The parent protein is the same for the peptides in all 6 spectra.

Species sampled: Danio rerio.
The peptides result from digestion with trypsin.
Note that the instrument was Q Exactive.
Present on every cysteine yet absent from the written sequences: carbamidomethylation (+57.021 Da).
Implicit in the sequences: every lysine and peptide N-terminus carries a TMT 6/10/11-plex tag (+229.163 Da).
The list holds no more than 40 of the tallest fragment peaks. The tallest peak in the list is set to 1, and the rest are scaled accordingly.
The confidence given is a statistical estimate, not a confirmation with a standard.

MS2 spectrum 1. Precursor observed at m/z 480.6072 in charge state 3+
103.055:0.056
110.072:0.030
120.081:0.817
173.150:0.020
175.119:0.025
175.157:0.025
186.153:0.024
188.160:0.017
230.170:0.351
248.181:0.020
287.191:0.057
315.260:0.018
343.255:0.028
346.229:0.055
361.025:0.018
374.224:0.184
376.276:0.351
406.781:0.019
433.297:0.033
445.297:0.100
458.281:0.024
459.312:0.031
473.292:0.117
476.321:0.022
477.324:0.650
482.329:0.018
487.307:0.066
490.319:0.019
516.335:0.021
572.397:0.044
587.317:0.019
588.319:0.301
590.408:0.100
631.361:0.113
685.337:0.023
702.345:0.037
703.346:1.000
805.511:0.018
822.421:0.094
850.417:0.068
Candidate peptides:
1) GSVDDFLTK - 99%
Ions assigned: y(1) +K = 376.276; y(2) +T = 477.324; y(3) +L = 590.408; b(1) +G = 287.191; b(2) +S = 374.224; b(3) +V = 473.292; b(4) +D = 588.319; b(5) +D = 703.346; b(6) +F = 850.417; y(2)-18 = 459.312; y(3)-18 = 572.397; b(5)-18 = 685.337; a(2) = 346.229; a(3) = 445.297; a(6) = 822.421; immonium F = 120.081; cleaved tag = 230.170

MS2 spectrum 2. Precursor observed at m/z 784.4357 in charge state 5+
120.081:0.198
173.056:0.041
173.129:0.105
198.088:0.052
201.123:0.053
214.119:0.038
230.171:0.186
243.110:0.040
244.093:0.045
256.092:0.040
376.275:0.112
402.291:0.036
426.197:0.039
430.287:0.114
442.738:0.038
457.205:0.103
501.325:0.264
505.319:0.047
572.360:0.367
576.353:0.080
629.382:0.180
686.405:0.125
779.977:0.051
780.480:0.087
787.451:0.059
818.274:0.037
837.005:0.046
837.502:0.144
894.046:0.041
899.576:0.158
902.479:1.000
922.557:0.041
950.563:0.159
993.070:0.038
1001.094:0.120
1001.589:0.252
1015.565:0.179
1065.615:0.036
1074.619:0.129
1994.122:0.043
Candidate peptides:
1) SIAAGGTDIVTVDGANVFTGGLNNYLLRPIIAEK - 99%
Ions assigned: y(1) +K = 376.275; y(2) +E = 505.319; y(3) +A = 576.353; y(6) +PII = 899.576; y(11)^2+ = 779.977; y(12)^2+ +N = 837.005; y(15)^2+ +GGL = 950.563; y(16)^2+ +T = 1001.094; y(17)^2+ +F = 1074.619; b(2) +SI = 430.287; b(3) +A = 501.325; b(4) +A = 572.360; b(5) +G = 629.382; b(6) +G = 686.405; b(7) +T = 787.451; b(8) +D = 902.479; b(9) +I = 1015.565; y(17)-18^2+ = 1065.615; a(2) = 402.291; int DG = 173.056; int VT-28 = 173.129; int VT = 201.123; int NV = 214.119; int GAN = 243.110; int DGA = 244.093; immonium F = 120.081; cleaved tag = 230.171; y(11)^2+ M+1 = 780.480; y(16)^2+ M+1 = 1001.589

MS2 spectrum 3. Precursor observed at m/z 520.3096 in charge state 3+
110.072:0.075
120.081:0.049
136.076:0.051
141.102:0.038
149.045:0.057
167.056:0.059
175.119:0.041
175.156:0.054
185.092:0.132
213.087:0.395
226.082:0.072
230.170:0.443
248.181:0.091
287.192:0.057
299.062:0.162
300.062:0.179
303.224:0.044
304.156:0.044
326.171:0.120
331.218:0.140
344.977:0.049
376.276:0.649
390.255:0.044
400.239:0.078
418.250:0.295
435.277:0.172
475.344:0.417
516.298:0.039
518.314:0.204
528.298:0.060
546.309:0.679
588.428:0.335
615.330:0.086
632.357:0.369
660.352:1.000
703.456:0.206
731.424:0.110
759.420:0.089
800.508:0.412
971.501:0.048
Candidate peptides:
1) TSQNVPDLVK - 99%
Ions assigned: y(1) +K = 376.276; y(2) +V = 475.344; y(3) +L = 588.428; y(4) +D = 703.456; y(5) +P = 800.508; b(1) +T = 331.218; b(2) +S = 418.250; b(3) +Q = 546.309; b(4) +N = 660.352; b(5) +V = 759.420; b(7) +PD = 971.501; b(2)-18 = 400.239; b(3)-18 = 528.298; a(1) = 303.224; a(2) = 390.255; a(3) = 518.314; a(4) = 632.357; a(5) = 731.424; int PD-28 = 185.092; int PD = 213.087; int PDL = 326.171; cleaved tag = 230.170

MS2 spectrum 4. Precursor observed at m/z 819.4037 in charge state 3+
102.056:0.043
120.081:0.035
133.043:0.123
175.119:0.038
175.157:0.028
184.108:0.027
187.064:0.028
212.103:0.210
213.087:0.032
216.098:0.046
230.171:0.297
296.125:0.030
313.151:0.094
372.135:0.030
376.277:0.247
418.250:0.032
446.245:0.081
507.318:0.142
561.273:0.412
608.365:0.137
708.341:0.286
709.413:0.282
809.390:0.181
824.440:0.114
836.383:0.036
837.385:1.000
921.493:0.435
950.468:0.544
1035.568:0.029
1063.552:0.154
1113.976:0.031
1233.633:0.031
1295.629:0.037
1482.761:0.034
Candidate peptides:
1) SEDFELICPNTPDTTMK - 99%
Ions assigned: y(1) +K = 376.277; y(2) +M = 507.318; y(3) +T = 608.365; y(4) +T = 709.413; y(5) +D = 824.440; y(6) +P = 921.493; y(9) +PNT = 1233.633; b(2) +SE = 446.245; b(3) +D = 561.273; b(4) +F = 708.341; b(5) +E = 837.385; b(6) +L = 950.468; b(7) +I = 1063.552; a(2) = 418.250; a(5) = 809.390; int PN-28 = 184.108; int PN = 212.103; int PD = 213.087; int NT = 216.098; int PNT = 313.151; int CPN = 372.135; immonium E = 102.056; immonium F = 120.081; immonium C(cam) = 133.043; cleaved tag = 230.171

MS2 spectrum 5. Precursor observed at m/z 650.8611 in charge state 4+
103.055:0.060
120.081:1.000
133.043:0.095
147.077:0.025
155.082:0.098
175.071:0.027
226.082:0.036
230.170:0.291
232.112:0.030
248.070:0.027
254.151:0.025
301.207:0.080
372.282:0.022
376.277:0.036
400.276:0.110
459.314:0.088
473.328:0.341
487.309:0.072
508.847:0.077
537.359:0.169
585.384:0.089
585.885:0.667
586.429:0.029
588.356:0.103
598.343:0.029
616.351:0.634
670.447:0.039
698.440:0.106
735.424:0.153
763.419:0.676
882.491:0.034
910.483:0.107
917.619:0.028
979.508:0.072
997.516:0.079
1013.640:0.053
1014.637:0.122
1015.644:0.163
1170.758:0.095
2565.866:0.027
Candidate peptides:
1) AVSEFFSSSCVPGVSKPK - 99%
Ions assigned: y(1) +K = 376.277; y(2) +P = 473.328; y(4) +SK = 917.619; y(4)^2+ = 459.314; y(5)^2+ +V = 508.847; y(6)^2+ +G = 537.359; y(7) +P = 1170.758; y(7)^2+ = 585.885; b(1) +A = 301.207; b(2) +V = 400.276; b(3) +S = 487.309; b(4) +E = 616.351; b(5) +F = 763.419; b(6) +F = 910.483; b(7) +S = 997.516; b(4)-18 = 598.343; b(7)-18 = 979.508; a(2) = 372.282; a(4) = 588.356; a(5) = 735.424; a(6) = 882.491; int SS-28 = 147.077; int PG = 155.082; int SS = 175.071; int SC = 248.070; int VPG = 254.151; int PGVSK = 698.440; immonium F = 120.081; immonium C(cam) = 133.043; cleaved tag = 230.170

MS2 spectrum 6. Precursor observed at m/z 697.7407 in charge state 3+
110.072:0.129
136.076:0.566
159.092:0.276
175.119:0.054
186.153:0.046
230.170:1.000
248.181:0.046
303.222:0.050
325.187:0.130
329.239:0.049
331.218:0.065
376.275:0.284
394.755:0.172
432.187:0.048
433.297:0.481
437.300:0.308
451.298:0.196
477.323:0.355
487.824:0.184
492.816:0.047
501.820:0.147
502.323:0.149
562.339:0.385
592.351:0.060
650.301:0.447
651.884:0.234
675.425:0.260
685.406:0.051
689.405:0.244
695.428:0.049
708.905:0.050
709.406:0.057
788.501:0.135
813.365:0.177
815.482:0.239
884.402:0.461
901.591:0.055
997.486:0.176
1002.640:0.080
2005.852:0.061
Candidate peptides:
1) KGSGLTWNNLEGK - 99%
Ions assigned: y(1) +K = 376.275; y(2) +G = 433.297; y(3) +E = 562.339; y(4) +L = 675.425; b(4) = 788.501; b(4)^2+ = 394.755; b(5) +L = 901.591; b(5)^2+ = 451.298; b(6) +T = 1002.640; b(6)^2+ = 501.820; b(8)^2+ +WN = 651.884; b(9)^2+ +N = 708.905; b(6)-18^2+ = 492.816; immonium W = 159.092; cleaved tag = 230.170; b(6)^2+ M+1 = 502.323; b(9)^2+ M+1 = 709.406

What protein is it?
Serotransferrin (tfa, B8JL43).

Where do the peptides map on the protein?
SIAAGGTDIVTVDGANVFTGGLNNYLLRPIIAEK (62-95), AVSEFFSSSCVPGVSKPK (159-176), KGSGLTWNNLEGK (428-440), SEDFELICPNTPDTTMK (554-570), GSVDDFLTK (634-642), TSQNVPDLVK (654-663).

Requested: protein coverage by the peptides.
The protein has 673 residues and they cover 101 of them (15%).